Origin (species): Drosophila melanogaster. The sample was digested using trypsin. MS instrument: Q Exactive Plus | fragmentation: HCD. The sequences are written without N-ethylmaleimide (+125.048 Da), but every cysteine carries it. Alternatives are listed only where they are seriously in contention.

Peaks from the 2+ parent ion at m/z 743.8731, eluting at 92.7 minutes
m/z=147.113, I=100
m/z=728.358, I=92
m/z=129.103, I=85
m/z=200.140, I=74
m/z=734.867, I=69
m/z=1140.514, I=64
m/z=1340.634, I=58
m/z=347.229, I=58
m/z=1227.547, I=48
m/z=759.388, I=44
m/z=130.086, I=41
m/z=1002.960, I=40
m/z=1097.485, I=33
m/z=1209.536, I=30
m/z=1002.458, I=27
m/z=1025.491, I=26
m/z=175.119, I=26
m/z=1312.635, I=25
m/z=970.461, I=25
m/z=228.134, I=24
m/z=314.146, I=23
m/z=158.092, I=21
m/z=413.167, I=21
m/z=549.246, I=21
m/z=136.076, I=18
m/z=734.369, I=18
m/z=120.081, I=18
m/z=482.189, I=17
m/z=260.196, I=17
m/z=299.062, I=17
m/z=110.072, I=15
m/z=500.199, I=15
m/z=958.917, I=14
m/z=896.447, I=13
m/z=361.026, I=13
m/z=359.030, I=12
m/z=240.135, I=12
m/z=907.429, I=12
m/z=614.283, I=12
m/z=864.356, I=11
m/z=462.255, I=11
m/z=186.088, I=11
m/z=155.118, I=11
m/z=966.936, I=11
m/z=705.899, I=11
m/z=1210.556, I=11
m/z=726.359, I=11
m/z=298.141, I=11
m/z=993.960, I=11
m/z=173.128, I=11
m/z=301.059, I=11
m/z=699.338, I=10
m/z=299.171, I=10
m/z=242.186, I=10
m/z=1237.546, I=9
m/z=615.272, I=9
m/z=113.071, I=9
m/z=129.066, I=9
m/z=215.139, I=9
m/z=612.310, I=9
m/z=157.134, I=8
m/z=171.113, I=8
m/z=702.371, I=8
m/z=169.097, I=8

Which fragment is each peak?
129.103 (y1-H2O) | 130.086 (y1-NH3) | 147.113 (y1) | 169.097 (internal-PA) | 242.186 (y2-H2O) | 260.196 (y2) | 298.141 (internal-PAE) | 347.229 (y3) | 413.167 (internal-PAED) | 462.255 (y4) | 500.199 (internal-PAEDS) | 614.283 (b11^2) | 615.272 (b5) | 728.358 (b6) | 734.867 (prec-H2O^2) | 759.388 (y7) | 896.447 (b8) | 1025.491 (b9) | 1140.514 (b10) | 1209.536 (b11-H2O) | 1227.547 (b11) | 1312.635 (a12) | 1340.634 (b12)

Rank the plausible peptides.
(ac)-SAEREIPAEDSIK - 0.99

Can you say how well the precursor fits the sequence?
The calculated m/z comes out at 743.8728, for an error of +0.4 ppm.